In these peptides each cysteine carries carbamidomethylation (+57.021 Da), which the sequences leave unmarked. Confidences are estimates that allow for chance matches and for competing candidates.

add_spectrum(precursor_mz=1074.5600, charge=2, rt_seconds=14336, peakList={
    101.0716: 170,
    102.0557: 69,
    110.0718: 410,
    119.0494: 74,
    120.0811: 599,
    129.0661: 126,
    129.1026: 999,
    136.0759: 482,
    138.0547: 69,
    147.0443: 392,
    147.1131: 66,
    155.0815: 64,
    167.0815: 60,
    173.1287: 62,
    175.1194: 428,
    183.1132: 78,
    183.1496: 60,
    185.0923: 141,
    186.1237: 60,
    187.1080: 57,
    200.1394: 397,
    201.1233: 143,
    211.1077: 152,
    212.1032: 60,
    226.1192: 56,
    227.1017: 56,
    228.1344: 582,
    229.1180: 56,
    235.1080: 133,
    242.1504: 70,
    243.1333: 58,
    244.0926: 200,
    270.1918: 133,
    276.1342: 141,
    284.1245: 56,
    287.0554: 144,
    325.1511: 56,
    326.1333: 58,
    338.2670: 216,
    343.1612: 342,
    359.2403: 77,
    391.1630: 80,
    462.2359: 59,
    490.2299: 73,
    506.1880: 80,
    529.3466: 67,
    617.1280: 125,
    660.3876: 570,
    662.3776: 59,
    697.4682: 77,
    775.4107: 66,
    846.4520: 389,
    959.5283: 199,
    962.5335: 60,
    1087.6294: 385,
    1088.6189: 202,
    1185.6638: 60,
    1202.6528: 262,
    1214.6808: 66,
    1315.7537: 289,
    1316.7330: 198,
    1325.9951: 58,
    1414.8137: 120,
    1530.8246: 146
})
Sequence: NLDFQDVLDKLADMGIAIR isolated at M+1
Chance of being right: 0.85
Competing matches: NLDFQ[Deamidated]DVLDKLADMGIAIR (0.05)
The extra dalton could be deamidation or an isotope peak.
Modified residues: none; Calculated mass: 2146.1092 Da; Protein: RNA-splicing ligase RtcB homolog (RTCB, Q9Y3I0); Residues: 442-460; Observed mass: 2147.105 Da (M+1 peak)
Explained peaks for the first candidate:
101.0716 imm(Q)
120.0811 imm(F)
175.1194 y1
200.1394 a2
201.1233 int LD-CO
211.1077 b2-NH3
228.1344 b2
229.1180 int LD
242.1504 int GIA
244.0926 int QD
270.1918 y2-H2O
276.1342 int FQ
325.1511 b3-H2O
326.1333 b3-NH3
343.1612 b3
359.2403 y3
391.1630 int DFQ
462.2359 a4
490.2299 b4
506.1880 int DFQD
529.3466 y5
660.3876 y6
775.4107 y7
846.4520 y8
959.5283 y9
1087.6294 y10
1202.6528 y11
1315.7537 y12
1414.8137 y13

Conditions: Derived from Homo sapiens. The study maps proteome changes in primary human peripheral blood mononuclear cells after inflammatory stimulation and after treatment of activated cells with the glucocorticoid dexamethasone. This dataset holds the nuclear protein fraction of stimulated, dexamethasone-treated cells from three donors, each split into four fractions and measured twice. Sample details: material: peripheral blood mononuclear cells; treatment: inflammatory stimulation plus dexamethasone; extract: nuclear proteins; method: Q Exactive LC-MS/MS. The digestion used trypsin. Fragmentation method: HCD.